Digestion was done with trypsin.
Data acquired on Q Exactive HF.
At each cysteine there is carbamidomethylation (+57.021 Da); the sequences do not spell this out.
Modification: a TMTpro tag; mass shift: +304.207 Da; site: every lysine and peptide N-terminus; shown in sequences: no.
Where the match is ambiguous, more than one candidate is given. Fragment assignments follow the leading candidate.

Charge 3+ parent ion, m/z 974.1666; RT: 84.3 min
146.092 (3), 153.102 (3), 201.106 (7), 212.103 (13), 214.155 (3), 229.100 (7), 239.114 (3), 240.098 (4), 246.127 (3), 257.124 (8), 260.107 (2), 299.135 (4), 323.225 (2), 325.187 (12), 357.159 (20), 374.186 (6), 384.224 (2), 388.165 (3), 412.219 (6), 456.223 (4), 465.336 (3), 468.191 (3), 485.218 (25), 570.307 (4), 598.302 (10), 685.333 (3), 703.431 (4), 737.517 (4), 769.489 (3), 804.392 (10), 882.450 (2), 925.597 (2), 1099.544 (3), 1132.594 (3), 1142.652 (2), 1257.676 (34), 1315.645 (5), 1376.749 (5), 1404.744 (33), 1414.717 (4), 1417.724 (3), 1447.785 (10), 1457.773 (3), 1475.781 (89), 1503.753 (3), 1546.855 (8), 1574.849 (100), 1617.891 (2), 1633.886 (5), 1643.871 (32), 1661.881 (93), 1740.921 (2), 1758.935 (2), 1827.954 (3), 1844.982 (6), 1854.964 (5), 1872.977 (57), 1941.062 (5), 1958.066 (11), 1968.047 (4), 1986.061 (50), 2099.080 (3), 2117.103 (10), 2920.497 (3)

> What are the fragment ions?
804.392 -> y7, 737.517 -> b1 +K, 925.597 -> b3 +ST, 1142.652 -> b5 +GC, 1257.676 -> b6 +D, 1404.744 -> b7 +F, 1475.781 -> b8 +A, 1574.849 -> b9 +V, 1661.881 -> b10 +S, 1758.935 -> b11 +P, 1872.977 -> b12 +N, 1986.061 -> b13 +L, 2117.103 -> b14 +M, 1457.773 -> b8-H2O, 1643.871 -> b10-H2O, 1740.921 -> b11-H2O, 1854.964 -> b12-H2O, 1968.047 -> b13-H2O, 2099.080 -> b14-H2O, 1376.749 -> a7, 1447.785 -> a8, 1546.855 -> a9, 1633.886 -> a10, 1844.982 -> a12, 1958.066 -> a13, 2920.497 -> precursor, 201.106 -> int. MP-CO, 212.103 -> int. PN, 229.100 -> int. MP, 257.124 -> int. QQ, 260.107 -> int. MQ, 299.135 -> int. SPN, 325.187 -> int. PNL, 357.159 -> int. PMQ, 388.165 -> int. MQQ, 412.219 -> int. SPNL, 485.218 -> int. PMQQ, 598.302 -> int. PMQQI, 685.333 -> int. PMQQIS

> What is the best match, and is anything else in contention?
KSTGCDFAVSPNLMPMQQIST, 99%

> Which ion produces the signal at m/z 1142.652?
Peak m/z 1142.652 -> b5: the first 5 residues (KSTGC), charge 1+.

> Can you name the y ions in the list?
y7.